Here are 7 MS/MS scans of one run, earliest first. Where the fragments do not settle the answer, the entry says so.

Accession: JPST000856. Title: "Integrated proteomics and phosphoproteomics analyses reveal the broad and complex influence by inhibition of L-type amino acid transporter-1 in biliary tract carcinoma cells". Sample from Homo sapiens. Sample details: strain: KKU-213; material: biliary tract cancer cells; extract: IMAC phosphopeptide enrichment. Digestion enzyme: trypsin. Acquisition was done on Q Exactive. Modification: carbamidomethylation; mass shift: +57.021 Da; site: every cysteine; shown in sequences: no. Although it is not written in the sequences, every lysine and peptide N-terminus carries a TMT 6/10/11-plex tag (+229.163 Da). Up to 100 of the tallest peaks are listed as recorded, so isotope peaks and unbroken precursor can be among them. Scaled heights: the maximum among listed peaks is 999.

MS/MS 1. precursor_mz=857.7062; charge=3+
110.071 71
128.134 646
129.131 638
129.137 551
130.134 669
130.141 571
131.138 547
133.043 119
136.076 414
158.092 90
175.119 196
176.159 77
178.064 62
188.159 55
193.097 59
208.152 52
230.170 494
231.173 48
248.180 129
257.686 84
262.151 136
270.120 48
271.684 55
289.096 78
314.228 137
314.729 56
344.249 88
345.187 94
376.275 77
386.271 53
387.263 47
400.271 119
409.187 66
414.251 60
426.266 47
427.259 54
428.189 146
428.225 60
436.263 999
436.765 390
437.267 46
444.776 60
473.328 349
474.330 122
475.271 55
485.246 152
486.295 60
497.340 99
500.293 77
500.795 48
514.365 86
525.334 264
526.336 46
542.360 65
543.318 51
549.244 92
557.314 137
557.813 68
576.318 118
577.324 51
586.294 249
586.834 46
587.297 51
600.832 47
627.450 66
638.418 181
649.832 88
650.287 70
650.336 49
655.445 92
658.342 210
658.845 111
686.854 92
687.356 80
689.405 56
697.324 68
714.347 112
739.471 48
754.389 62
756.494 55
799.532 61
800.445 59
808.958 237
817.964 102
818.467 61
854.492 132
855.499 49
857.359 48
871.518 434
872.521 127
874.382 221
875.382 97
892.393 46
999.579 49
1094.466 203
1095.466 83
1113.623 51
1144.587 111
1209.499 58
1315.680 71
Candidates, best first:
* RGVITDQNSDGYCQTGT(ph)M(ox)SR (65%)
* RGVITDQNSDGYCQT(ph)GTM(ox)SR (20%)
The peaks do not settle the modification site.
Organism: Homo sapiens
Peaks accounted for (top candidate): reporter = 128.134, reporter = 129.131, reporter = 129.137, reporter = 130.134, reporter = 130.141, reporter = 131.138, C(cam) immonium = 133.043, Y immonium = 136.076, y1-NH3 = 158.092, y1 = 175.119, tag ion = 230.170, tag ion 13C = 231.173, y2 = 262.151, b3^2 = 271.684, CQ internal = 289.096, y3-CH4SO = 345.187, b1 = 386.271, y3 = 409.187, b2-NH3 = 426.266, b6-H2O^2 = 427.259, b6^2 = 436.263, b6^2 13C = 436.765, b6^2 13C2 = 437.267, b7^2 = 500.293, b7^2 13C = 500.795, a3 = 514.365, b3-NH3 = 525.334, b3-NH3 13C = 526.336, b3 = 542.360, y5-H3PO4 = 549.244, b8^2 = 557.314, b8^2 13C = 557.813, b9^2 = 600.832, a4 = 627.450, b4-NH3 = 638.418, b10-NH3^2 = 649.832, y6-H3PO4 = 650.287, b10-NH3^2 13C = 650.336, b4 = 655.445, b10^2 = 658.342, b10^2 13C = 658.845, b11^2 = 686.854, b11^2 13C = 687.356, b5-NH3 = 739.471, b5 = 756.494, b6-NH3 = 854.492, b6-NH3 13C = 855.499, b6 = 871.518, b6 13C = 872.521, b7 = 999.579, b8 = 1113.623, b10 = 1315.680

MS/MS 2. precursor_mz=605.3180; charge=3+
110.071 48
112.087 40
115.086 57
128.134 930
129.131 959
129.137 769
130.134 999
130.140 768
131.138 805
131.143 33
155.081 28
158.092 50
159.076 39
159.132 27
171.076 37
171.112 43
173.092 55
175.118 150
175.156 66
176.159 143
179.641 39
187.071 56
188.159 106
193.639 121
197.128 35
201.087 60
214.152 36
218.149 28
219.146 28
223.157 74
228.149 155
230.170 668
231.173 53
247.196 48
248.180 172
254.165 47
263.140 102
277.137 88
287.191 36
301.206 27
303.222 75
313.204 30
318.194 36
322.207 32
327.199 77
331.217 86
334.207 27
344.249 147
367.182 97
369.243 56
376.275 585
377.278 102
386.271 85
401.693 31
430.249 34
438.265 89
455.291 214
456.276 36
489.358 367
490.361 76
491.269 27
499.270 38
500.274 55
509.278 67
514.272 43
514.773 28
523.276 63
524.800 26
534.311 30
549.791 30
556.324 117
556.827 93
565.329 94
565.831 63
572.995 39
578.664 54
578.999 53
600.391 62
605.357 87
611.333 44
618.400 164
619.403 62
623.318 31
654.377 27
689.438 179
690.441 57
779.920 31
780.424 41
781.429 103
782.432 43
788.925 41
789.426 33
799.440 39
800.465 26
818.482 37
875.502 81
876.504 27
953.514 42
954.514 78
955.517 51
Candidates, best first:
* RS(ph)PTSTGEAELK (95%)
Modified residues: phosphorylation on S2
Formula: C68[13C]8H131N18[15N]2O28P
Bond coverage: 8 of 11
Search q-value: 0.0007
Organism: Homo sapiens
Peaks accounted for: R-NH3 immonium = 112.087, reporter = 128.134, reporter = 129.131, reporter = 129.137, reporter = 130.134, reporter = 130.140, reporter = 131.138, reporter = 131.143, b1^2 = 193.639, b2-H3PO4^2 = 228.149, tag ion = 230.170, tag ion 13C = 231.173, b2^2 = 277.137, b4-H3PO4^2 = 327.199, b4-H2O^2 = 367.182, y1 = 376.275, y1 13C = 377.278, b1 = 386.271, b2-H3PO4 = 455.291, y2 = 489.358, y2 13C = 490.361, b8-H3PO4^2 = 514.272, b8-H3PO4^2 13C = 514.773, b9-H3PO4^2 = 549.791, y3-H2O = 600.391, y3 = 618.400, y3 13C = 619.403, y4 = 689.438, y4 13C = 690.441, y5-H2O = 800.465, y5 = 818.482, y6 = 875.502, y6 13C = 876.504

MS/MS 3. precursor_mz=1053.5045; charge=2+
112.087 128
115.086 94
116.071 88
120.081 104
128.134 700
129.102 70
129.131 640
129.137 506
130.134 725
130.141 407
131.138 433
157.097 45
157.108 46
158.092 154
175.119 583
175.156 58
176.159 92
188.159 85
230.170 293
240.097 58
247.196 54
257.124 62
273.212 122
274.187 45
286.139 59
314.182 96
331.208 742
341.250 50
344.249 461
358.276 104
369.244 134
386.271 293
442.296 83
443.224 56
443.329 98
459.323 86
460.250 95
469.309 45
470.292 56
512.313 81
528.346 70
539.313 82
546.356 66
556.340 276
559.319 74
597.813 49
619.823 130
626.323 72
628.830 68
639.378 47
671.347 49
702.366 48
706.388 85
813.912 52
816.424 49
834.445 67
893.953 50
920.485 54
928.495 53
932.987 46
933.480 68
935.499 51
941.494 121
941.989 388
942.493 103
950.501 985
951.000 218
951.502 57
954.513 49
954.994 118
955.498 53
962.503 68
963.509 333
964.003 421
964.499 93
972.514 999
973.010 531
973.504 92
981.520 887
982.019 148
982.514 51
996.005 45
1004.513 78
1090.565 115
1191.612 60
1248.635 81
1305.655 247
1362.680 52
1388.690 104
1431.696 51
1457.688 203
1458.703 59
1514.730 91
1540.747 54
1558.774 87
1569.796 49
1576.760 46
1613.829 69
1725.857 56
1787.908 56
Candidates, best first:
* RTS(ph)M(ox)GGTQQQFVEGVR (95%)
* RT(ph)SM(ox)GGTQQQFVEGVR (5%)
The peaks do not settle the modification site.
Modified residues: phosphorylation on S3 and oxidation on M4
Formula: C81[13C]4H142N26[15N]O31PS
Bond coverage: 13 of 15
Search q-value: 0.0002
Organism: Homo sapiens
Peaks accounted for (top candidate): R-NH3 immonium = 112.087, F immonium = 120.081, reporter = 128.134, reporter = 129.131, reporter = 129.137, reporter = 130.134, reporter = 130.141, reporter = 131.138, y1-H2O = 157.108, y1-NH3 = 158.092, y1 = 175.119, tag ion = 230.170, y2 = 274.187, VEG internal = 286.139, y3-NH3 = 314.182, y3 = 331.208, a1 = 358.276, b1 = 386.271, y4-NH3 = 443.224, a2 = 459.323, y4 = 460.250, b2-H2O = 469.309, b2-NH3 = 470.292, b3-H3PO4 = 556.340, y5 = 559.319, a3 = 626.323, y6 = 706.388, y7 = 834.445, y8 = 962.503, p-H3PO4^2 = 1004.513, y9 = 1090.565, y10 = 1191.612, y11 = 1248.635, y12 = 1305.655, y13-CH4SO = 1388.690

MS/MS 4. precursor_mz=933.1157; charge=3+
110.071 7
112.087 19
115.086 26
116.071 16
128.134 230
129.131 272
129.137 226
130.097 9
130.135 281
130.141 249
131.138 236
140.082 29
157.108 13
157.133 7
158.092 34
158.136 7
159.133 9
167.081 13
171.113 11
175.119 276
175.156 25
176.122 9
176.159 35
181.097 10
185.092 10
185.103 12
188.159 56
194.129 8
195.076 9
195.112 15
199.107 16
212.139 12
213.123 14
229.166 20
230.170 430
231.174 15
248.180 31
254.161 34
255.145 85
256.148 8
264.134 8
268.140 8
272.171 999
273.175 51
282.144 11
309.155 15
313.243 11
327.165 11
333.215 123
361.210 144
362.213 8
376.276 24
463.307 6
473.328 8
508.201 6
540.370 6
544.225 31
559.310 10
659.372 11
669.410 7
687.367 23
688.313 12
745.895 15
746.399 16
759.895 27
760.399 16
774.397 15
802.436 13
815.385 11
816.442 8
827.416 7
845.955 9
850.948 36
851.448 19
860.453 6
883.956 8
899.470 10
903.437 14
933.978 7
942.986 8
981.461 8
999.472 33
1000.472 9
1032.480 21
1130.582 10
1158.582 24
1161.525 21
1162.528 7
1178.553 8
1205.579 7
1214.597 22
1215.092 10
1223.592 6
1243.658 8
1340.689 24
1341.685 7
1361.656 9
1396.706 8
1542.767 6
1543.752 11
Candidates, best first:
* MPTQSEEEKLS(ph)PSPTTEDPR (98%)
Modified residues: phosphorylation on S11
Formula: C109[13C]8H192N27[15N]2O45PS
Bond coverage: 13 of 19
Organism: Homo sapiens
Peaks accounted for: R-NH3 immonium = 112.087, reporter = 128.134, reporter = 129.131, reporter = 129.137, reporter = 130.135, reporter = 130.141, reporter = 131.138, y1-H2O = 157.108, y1-NH3 = 158.092, PS-H2O internal = 167.081, PT-CO internal = 171.113, y1 = 175.119, y1 13C = 176.122, PT-H2O internal = 181.097, PS internal = 185.092, PT internal = 199.107, tag ion = 230.170, tag ion 13C = 231.174, y2-H2O = 254.161, y2-NH3 = 255.145, y2-NH3 13C = 256.148, PSP-H2O internal = 264.134, y2 = 272.171, y2 13C = 273.175, PSP internal = 282.144, PTQ-H2O internal = 309.155, PTQ internal = 327.165, a1 = 333.215, b1 = 361.210, b1 13C = 362.213, PTTED internal = 544.225, b3 = 559.310, a4 = 659.372, b4 = 687.367, a5 = 746.399, b9^2 = 759.895, b9^2 13C = 760.399, b5 = 774.397, y7 = 815.385, b10^2 = 816.442, b11-H3PO4^2 = 850.948, b11-H3PO4^2 13C = 851.448, b12-H3PO4^2 = 899.470, b6 = 903.437, b13-H3PO4^2 = 942.986, y9-H2O = 981.461, y9 = 999.472, y9 13C = 1000.472, b7 = 1032.480, b8 = 1161.525, b8 13C = 1162.528, b18-H3PO4^2 = 1214.597, b18-H3PO4^2 13C = 1215.092

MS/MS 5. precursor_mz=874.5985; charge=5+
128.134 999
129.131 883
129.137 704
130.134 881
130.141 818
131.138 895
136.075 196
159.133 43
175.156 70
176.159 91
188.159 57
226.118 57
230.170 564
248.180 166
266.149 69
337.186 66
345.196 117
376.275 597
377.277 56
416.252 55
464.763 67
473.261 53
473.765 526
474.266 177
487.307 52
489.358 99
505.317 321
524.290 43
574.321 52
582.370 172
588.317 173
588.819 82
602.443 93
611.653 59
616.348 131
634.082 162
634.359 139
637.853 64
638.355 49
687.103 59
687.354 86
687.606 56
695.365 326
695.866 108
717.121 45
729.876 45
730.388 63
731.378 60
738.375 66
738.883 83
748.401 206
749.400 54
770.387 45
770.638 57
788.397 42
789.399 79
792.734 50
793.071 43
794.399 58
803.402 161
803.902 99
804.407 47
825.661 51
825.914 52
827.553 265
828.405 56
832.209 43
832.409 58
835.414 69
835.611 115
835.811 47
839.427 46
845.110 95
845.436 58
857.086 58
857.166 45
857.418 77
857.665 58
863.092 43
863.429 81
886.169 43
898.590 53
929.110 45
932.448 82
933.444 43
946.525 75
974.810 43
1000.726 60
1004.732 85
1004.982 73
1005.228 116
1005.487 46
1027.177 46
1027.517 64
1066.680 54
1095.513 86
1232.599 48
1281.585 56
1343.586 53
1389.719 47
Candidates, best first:
* DKEDTQVDSEARPMKDET(ph)FGEYS(ph)DNEEK (75%)
* DKEDTQVDS(ph)EARPMKDETFGEYS(ph)DNEEK (15%)
The peaks do not settle the modification site.
Peaks accounted for (top candidate): reporter = 128.134, reporter = 129.131, reporter = 129.137, reporter = 130.134, reporter = 130.141, reporter = 131.138, Y immonium = 136.075, tag ion = 230.170, b1 = 345.196, y1 = 376.275, y1 13C = 377.277, b3^2 = 416.252, b4-H2O^2 = 464.763, b4^2 = 473.765, b4^2 13C = 474.266, y2-H2O = 487.307, y2 = 505.317, b5^2 = 524.290, b6^2 = 588.317, b6^2 13C = 588.819, b12^3 = 611.653, y3-H2O = 616.348, y3 = 634.359, b7^2 = 637.853, b7^2 13C = 638.355, b8^2 = 695.365, b8^2 13C = 695.866, b9-H2O^2 = 729.876, y4-H2O = 730.388, y4-NH3 = 731.378, b9^2 = 738.883, y4 = 748.401, y4 13C = 749.400, b10-H2O^2 = 794.399, b10^2 = 803.402, b10^2 13C = 803.902, b10^2 13C2 = 804.407, b16^3 = 845.110, y5 = 863.429, y6-H3PO4 = 932.448, y6-H3PO4 13C = 933.444, b4 = 946.525, y7-H3PO4 = 1095.513, y9-H3PO4 = 1281.585, b8 = 1389.719

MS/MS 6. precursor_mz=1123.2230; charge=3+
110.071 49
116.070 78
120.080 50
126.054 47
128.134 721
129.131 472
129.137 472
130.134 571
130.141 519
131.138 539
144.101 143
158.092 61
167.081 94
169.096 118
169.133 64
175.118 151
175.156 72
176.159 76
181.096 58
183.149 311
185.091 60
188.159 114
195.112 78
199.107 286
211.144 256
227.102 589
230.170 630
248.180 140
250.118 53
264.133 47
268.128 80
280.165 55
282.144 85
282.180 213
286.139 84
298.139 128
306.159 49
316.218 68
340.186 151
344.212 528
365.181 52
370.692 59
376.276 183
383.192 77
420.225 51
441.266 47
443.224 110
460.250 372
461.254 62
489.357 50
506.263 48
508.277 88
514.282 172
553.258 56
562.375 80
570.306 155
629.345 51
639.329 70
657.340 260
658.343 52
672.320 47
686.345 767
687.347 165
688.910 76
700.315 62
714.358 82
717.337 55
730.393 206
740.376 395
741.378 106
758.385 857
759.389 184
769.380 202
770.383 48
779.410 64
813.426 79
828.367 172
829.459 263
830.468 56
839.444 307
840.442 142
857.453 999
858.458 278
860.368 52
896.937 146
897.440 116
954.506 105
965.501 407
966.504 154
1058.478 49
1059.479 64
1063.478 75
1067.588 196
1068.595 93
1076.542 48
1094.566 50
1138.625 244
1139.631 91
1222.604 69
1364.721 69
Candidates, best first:
* NPESTVPIAPELPPSTSTEQPVT(ph)PEPTSR (99%)
Modified residues: phosphorylation on T23
Formula: C140[13C]4H233N35[15N]O54P
Bond coverage: 14 of 28
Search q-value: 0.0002
Organism: Homo sapiens
Peaks accounted for: reporter = 128.134, reporter = 129.131, reporter = 129.137, reporter = 130.134, reporter = 130.141, reporter = 131.138, y1-NH3 = 158.092, PS-H2O internal = 167.081, AP internal = 169.096, y1 = 175.118, PT-H2O internal = 181.096, PI-CO internal = 183.149, PS internal = 185.091, PP internal = 195.112, PT internal = 199.107, PI internal = 211.144, PE internal = 227.102, tag ion = 230.170, PPS-H2O internal = 264.133, PST-H2O internal = 268.128, PPS internal = 282.144, PIA internal = 282.180, PST internal = 286.139, APE internal = 298.139, a1 = 316.218, PEL internal = 340.186, b1 = 344.212, PPST internal = 383.192, b2 = 441.266, y4-NH3 = 443.224, y4 = 460.250, y4 13C = 461.254, PIAPE internal = 508.277, b3 = 570.306, a4 = 629.345, b4-H2O = 639.329, b4 = 657.340, b4 13C = 658.343, y6 = 686.345, y6 13C = 687.347, a5 = 730.393, b5-H2O = 740.376, b5-H2O 13C = 741.378, b5 = 758.385, b5 13C = 759.389, y7-H3PO4 = 769.380, y7-H3PO4 13C = 770.383, a6 = 829.459, a6 13C = 830.468, b6-H2O = 839.444, b6-H2O 13C = 840.442, b6 = 857.453, b6 13C = 858.458, y17-H3PO4^2 = 896.937, y17-H3PO4^2 13C = 897.440, b7 = 954.506, y9-H3PO4 = 965.501, y9-H3PO4 13C = 966.504, y19-NH3^2 = 1058.478, y9 = 1063.478, b8 = 1067.588, b8 13C = 1068.595, b9 = 1138.625, b9 13C = 1139.631, y11-H3PO4 = 1222.604, b11 = 1364.721

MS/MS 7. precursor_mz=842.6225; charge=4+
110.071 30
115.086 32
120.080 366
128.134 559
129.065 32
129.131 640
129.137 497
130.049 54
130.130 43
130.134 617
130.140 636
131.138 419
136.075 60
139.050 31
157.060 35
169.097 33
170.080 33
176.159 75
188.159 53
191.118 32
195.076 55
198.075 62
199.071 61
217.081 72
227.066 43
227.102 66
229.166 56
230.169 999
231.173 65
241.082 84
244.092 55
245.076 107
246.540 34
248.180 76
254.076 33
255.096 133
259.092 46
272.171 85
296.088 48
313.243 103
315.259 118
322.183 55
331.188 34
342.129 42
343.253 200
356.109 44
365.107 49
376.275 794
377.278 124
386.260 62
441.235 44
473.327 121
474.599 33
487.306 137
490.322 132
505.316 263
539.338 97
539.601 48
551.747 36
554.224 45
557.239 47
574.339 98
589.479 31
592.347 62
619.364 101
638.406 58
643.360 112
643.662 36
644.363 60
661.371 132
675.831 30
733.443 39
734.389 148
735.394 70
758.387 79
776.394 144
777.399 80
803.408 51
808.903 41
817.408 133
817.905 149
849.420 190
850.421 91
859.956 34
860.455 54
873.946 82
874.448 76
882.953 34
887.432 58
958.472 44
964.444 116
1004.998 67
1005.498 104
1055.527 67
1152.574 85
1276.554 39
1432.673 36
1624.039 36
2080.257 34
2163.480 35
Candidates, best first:
* LFEDDDS(ph)NEKLFDEEEDS(ph)SEK (75%)
* LFEDDDS(ph)NEKLFDEEEDSS(ph)EK (25%)
The peaks do not settle the modification site.
Organism: Homo sapiens
Peaks accounted for (top candidate): F immonium = 120.080, reporter = 128.134, reporter = 129.131, reporter = 129.137, reporter = 130.130, reporter = 130.134, reporter = 130.140, reporter = 131.138, SE-H2O internal = 199.071, SE internal = 217.081, ED-H2O internal = 227.066, tag ion = 230.169, tag ion 13C = 231.173, EE-H2O internal = 241.082, NE internal = 244.092, ED internal = 245.076, EE internal = 259.092, a1 = 315.259, y4-H3PO4^2 = 331.188, b1 = 343.253, y1 = 376.275, y1 13C = 377.278, y2-H2O = 487.306, b2 = 490.322, y2 = 505.316, y3-H2O = 574.339, y3 = 592.347, b3 = 619.364, y4-H3PO4 = 661.371, KLFD internal = 733.443, b4 = 734.389, b4 13C = 735.394, y5-H3PO4 = 776.394, y5-H3PO4 13C = 777.399, b10-H3PO4^2 = 817.408, b10-H3PO4^2 13C = 817.905, b5 = 849.420, b5 13C = 850.421, b11-H3PO4^2 = 873.946, b11-H3PO4^2 13C = 874.448, b6 = 964.444, b13-H3PO4^2 = 1004.998, b13-H3PO4^2 13C = 1005.498, b9-H3PO4 = 1276.554